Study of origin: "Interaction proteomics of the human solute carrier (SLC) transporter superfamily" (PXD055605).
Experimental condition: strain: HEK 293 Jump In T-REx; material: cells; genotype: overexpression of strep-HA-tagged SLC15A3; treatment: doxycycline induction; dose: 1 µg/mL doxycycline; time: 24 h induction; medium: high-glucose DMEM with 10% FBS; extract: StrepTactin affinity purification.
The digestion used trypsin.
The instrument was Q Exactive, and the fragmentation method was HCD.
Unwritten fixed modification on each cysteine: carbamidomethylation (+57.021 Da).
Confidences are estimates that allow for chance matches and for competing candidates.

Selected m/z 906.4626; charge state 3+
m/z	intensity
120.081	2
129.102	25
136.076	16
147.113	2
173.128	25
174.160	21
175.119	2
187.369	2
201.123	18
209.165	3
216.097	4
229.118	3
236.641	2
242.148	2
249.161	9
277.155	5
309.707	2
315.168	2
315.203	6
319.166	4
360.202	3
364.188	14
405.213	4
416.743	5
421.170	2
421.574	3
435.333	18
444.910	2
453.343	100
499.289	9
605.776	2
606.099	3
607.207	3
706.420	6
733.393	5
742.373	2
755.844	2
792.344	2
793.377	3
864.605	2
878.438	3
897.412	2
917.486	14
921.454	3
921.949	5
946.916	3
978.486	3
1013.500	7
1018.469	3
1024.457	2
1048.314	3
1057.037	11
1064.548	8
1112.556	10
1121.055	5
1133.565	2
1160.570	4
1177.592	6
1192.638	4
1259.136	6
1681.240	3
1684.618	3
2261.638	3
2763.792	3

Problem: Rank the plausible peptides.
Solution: TVYLQSALSSSTSAEKFPSPHPSPAK (0.99)

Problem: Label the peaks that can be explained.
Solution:
147.11  y1
315.20  y3
499.29  y5
733.39  y7
917.49  y9
1064.55  y10
1192.64  y11
921.45  y18²⁺
1013.50  y20²⁺
1057.04  y21²⁺
1121.06  y22²⁺
1177.59  y23²⁺
1259.14  y24²⁺
201.12  b2
364.19  b3
129.10  y1-H2O
1112.56  y22-NH3²⁺
173.13  a2
405.21  internal-YLQ
120.08  imm(F)
136.08  imm(Y)
921.95  y18²⁺ 13C

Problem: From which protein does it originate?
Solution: Etoposide-induced protein 2.4 homolog (EI24, O14681), residues 308 to 333.